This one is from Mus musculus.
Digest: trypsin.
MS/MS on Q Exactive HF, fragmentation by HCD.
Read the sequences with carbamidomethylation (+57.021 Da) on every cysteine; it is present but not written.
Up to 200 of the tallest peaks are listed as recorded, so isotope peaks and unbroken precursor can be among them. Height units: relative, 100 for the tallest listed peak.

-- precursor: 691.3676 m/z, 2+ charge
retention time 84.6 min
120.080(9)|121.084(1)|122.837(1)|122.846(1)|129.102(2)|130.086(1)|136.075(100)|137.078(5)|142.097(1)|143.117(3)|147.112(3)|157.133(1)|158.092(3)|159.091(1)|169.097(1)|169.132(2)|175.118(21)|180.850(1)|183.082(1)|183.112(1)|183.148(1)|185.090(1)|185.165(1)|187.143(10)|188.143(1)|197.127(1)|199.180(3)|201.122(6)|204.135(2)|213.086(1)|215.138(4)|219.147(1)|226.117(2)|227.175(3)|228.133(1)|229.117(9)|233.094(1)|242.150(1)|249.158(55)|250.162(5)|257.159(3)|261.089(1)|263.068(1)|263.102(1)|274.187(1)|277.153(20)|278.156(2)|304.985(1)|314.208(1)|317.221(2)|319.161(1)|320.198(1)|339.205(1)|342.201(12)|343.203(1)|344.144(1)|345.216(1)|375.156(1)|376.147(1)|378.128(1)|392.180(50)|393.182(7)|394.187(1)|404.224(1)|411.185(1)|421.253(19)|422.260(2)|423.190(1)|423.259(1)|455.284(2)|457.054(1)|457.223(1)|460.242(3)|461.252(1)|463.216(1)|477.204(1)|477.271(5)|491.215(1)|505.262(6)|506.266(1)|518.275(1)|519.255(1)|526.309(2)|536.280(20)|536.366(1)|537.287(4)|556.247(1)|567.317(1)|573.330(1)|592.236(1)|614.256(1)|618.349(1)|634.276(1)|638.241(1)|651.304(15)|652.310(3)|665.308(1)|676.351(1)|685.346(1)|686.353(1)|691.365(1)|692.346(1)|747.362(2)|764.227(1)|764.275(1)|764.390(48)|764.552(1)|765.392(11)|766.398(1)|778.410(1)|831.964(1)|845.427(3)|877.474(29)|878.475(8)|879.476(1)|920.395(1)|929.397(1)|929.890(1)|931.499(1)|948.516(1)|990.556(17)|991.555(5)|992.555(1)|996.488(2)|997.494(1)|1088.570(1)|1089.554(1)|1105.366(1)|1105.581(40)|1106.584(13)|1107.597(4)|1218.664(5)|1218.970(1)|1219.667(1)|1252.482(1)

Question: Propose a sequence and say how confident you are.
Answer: YLDLILN[+0.9840]DFVR
P(correct): 99%

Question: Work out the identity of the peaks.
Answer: y1+ at 175.118 | y2+ at 274.187 | y3+ at 421.253 | y4+ at 536.280 | y5+ at 651.304 | y6+ at 764.390 | y7+ at 877.474 | y8+ at 990.556 | y9+ at 1105.581 | y10+ at 1218.664 | b2+ at 277.153 | b3+ at 392.180 | b4+ at 505.262 | b5+ at 618.349 | y1-NH3+ at 158.092 | y2-NH3+ at 257.159 | y3-NH3+ at 404.224 | y4-NH3+ at 519.255 | y5-NH3+ at 634.276 | y6-NH3+ at 747.362 | a2+ at 249.158 | a4+ at 477.271 | p++ at 691.365 | int LI-CO at 199.180 | int LD-CO at 201.122 | int LI at 227.175 | int LD at 229.117 | int DF at 263.102 | int LDL at 342.201 | int LN[+0.9840]D at 344.144 | int N[+0.9840]DF at 378.128 | int LDLI at 455.284 | int ILN[+0.9840]D at 457.223 | immonium F at 120.080 | immonium Y at 136.075 | immonium F isotope at 121.084 | immonium Y isotope at 137.078 | a2+ isotope at 250.162 | b2+ isotope at 278.156 | int LDL isotope at 343.203 | b3+ isotope at 393.182 | b3+ 2nd isotope at 394.187 | y3+ isotope at 422.260 | b4+ isotope at 506.266 | y4+ isotope at 537.287 | y5+ isotope at 652.310 | y6+ isotope at 765.392 | y6+ 2nd isotope at 766.398 | y7+ isotope at 878.475 | y7+ 2nd isotope at 879.476 | y8+ isotope at 991.555 | y8+ 2nd isotope at 992.555 | y9+ isotope at 1106.584 | y10+ isotope at 1219.667

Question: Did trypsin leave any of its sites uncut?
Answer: None were missed.

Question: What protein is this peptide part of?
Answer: Lysine--tRNA ligase (Kars1, Q99MN1), residues 229 to 239.